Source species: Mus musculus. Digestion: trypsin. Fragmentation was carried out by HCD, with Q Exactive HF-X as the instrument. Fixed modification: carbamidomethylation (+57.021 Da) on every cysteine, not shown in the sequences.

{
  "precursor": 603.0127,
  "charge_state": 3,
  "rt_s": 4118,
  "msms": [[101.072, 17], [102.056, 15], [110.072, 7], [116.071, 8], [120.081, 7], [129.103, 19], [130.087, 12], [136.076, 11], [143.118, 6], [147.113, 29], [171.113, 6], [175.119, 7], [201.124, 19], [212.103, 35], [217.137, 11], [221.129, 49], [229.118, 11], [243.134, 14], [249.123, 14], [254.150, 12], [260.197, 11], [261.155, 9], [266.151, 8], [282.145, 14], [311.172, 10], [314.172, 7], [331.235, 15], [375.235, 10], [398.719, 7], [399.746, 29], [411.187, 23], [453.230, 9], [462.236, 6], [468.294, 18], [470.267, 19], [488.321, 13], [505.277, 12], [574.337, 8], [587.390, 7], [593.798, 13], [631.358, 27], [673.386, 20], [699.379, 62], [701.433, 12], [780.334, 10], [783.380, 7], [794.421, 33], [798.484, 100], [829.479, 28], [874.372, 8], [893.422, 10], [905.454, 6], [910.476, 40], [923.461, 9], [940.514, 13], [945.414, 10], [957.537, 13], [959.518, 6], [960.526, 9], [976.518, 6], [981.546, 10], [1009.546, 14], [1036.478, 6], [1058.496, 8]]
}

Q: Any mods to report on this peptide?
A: No.

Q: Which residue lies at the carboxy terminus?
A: Arginine, i.e. R.

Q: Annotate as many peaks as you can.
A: {"b2-NH3++": 120.081, "y1": 175.119, "int PNV": 311.172, "y3": 375.235, "b8++": 398.719, "y7++": 399.746, "y4": 488.321, "b10++": 505.277, "y5": 587.390, "b7": 699.379, "y6": 701.433, "y7": 798.484, "b9": 910.476, "a10": 981.546, "b10": 1009.546}

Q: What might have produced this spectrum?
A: RVAVSADPNVPNVIVTR
Reliability: 0.99

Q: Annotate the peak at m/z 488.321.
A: Ion y4 is the peak at m/z 488.321: the last 4 residues (IVTR), charge 1+.

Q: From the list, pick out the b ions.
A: b7, b8, b9 and b10.

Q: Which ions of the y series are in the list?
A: y1, y3, y4, y5, y6 and y7.